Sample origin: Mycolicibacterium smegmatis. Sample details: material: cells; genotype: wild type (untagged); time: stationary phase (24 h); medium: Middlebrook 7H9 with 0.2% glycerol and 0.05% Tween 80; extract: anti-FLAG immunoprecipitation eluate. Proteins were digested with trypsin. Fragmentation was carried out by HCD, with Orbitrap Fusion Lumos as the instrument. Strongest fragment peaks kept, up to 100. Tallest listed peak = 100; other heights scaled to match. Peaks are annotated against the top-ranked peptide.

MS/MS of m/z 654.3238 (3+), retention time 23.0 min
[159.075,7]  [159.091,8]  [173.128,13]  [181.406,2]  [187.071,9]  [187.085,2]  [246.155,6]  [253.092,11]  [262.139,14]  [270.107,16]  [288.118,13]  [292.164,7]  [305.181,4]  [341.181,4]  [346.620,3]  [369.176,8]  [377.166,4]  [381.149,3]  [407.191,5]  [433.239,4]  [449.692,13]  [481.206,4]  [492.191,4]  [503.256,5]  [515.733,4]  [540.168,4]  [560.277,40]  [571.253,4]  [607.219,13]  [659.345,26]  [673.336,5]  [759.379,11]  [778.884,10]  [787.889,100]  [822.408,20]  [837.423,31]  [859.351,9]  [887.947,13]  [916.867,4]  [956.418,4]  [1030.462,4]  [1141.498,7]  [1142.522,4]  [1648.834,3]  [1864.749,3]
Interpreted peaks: 305.181 [y3 +SAK], 433.239 [y4 +Q], 673.336 [y12++], 759.379 [y14++ +TA], 787.889 [y15++ +G], 837.423 [y16++ +V], 887.947 [y17++ +T], 187.071 [b2 +DA], 288.118 [b3 +T], 778.884 [y15-H2O++], 270.107 [b3-H2O], 369.176 [b4-H2O], 159.075 [a2]
Proposed sequence: DATVGTAEAERDAQIQSAK
Posterior probability: 0.90
PTMs: none | Molecular formula: C79H133N25O33 | Calculated monoisotopic mass: 1959.9498 Da | Precursor error: -0.1 ppm | Explained intensity: 48% | Cleavages seen: 7 of 18 | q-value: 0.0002 | From protein: Spfh domain/band 7 family protein, putative (MSMEG_1517, A0QSL1) | Location: 199-217 | Observed mass: 1959.950 Da
Probably co-isolated: NAHSATTWSGQYVGGAEAR [z=3] - 246.155 [y2], 503.256 [y5], 560.277 [y6], 659.345 [y7], 822.408 [y8], 956.418 [b9], 1141.498 [b11]